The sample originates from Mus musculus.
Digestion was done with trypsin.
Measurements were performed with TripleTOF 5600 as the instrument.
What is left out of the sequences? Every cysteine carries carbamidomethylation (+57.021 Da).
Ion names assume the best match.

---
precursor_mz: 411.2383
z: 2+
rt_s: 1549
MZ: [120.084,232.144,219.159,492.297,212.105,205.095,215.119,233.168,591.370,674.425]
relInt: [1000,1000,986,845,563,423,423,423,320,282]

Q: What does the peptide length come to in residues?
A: 7 residues in total.

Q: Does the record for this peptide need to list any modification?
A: Modifications to report: none.

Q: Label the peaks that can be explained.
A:
  232.144 y2
  492.297 y4
  591.370 y5

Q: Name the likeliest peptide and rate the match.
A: MVVFLGR (prob. 99%)

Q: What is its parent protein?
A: NHS-like protein 3 (Nhsl3, A2A7S8), residues 1 to 7.

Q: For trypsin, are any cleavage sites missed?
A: None present.